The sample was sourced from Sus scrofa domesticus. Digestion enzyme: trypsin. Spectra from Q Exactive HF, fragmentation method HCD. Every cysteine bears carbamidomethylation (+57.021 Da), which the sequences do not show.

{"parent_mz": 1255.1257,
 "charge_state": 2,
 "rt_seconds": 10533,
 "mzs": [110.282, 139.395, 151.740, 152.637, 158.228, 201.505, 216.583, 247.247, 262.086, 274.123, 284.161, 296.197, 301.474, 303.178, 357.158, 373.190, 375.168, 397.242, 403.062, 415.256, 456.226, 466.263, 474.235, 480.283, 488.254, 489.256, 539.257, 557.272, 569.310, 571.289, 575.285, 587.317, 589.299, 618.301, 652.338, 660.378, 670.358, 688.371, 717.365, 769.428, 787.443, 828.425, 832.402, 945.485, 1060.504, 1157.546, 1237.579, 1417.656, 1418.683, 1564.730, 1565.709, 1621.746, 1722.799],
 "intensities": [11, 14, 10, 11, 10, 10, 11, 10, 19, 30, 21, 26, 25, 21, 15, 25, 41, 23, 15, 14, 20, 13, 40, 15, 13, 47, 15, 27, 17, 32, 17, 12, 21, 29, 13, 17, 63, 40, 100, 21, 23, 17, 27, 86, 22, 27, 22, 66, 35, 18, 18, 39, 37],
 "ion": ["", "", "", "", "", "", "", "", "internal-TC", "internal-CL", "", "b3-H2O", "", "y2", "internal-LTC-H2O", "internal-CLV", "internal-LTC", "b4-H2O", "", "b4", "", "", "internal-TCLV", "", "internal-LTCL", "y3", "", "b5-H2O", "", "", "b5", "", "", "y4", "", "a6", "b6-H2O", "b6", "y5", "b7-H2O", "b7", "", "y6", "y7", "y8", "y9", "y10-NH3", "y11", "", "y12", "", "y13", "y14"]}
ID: VTLTCLVTGFYPPDIDVEWQR (very strong, 99%)
Calculated mass: 2508.2359 Da; Share of listed intensity explained: 73%; Cleavages seen: 15 of 20; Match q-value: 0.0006; Precursor neutral mass: 2508.237 Da; Stretches of unproven order: V1-T4, Y11-P12, Q20-R21